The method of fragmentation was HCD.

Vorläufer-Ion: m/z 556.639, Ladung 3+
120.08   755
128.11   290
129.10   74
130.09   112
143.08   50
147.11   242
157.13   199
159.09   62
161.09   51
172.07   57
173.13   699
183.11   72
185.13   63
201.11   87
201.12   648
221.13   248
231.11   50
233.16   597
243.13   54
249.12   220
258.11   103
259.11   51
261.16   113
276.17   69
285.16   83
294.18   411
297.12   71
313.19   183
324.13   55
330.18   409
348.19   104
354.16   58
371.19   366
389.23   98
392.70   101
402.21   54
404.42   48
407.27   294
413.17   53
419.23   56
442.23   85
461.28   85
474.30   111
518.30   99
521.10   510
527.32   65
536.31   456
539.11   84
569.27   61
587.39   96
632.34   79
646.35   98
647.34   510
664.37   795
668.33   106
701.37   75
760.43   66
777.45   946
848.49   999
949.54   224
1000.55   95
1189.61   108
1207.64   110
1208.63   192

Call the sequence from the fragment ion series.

Precursor (3+) at m/z 556.639: neutral mass 1666.895 Da.

y ladder, starting at 19.018 for water plus a proton, read from the C-terminus:
y1 147.11: +128.09 = K
y2 294.18: +147.07 = F
y3 407.27: +113.09 = L/I
y4 536.31: +129.04 = E
y5 664.37: +128.06 = Q
y6 777.45: +113.08 = L/I
y7 848.49: +71.04 = A
y8 949.54: +101.05 = T
y ion 1207.64: +258.10 = perhaps E + E
From the final y ion to the full peptide (MH+): 460.26 = an unassigned stretch

The b-ion series, read from the N-terminus, with a start of 1.007 (one proton):
b2 201.12: +200.11 = a gap that may be L/I + S, or T + V (this step gives no order)
b3 348.19: +147.07 = F
b4 461.28: +113.09 = L/I
b5 518.30: +57.02 = G
b6 632.34: +114.04 = N

Given the precursor mass, the b ion at 632.34 and the y ion at 949.54 break bonds that are 87.03 apart: S

Sequence with mass gaps: <200.11>FLGNSTALQELFK. I and L are not distinguished.

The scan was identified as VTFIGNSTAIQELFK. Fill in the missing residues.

The gap of 200.11 is VT, calculated 200.116.
The whole peptide comes to 1666.893 Da, against 1666.895 measured.

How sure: 0.99
Identified fragments:
m/z 147.11: y1
m/z 294.18: y2
m/z 407.27: y3
m/z 536.31: y4
m/z 664.37: y5
m/z 777.45: y6
m/z 389.23: y6^2
m/z 848.49: y7
m/z 949.54: y8
m/z 1207.64: y11
m/z 201.12: b2
m/z 348.19: b3
m/z 461.28: b4
m/z 518.30: b5
m/z 632.34: b6
m/z 129.10: y1-H2O
m/z 130.09: y1-NH3
m/z 276.17: y2-H2O
m/z 646.35: y5-H2O
m/z 647.34: y5-NH3
m/z 760.43: y6-NH3
m/z 1189.61: y11-H2O
m/z 183.11: b2-H2O
m/z 330.18: b3-H2O
m/z 173.13: a2
m/z 157.13: AI-CO internal
m/z 172.07: GN internal
m/z 185.13: AI internal
m/z 221.13: TF-CO internal
m/z 233.16: FI-CO internal
m/z 243.13: EL internal
m/z 249.12: TF internal
m/z 258.11: QE internal
m/z 259.11: GNS internal
m/z 261.16: FI internal
m/z 285.16: IGN internal
m/z 313.19: AIQ internal
m/z 371.19: IQE internal
m/z 419.23: TFIG internal
m/z 442.23: AIQE internal
m/z 120.08: immonium F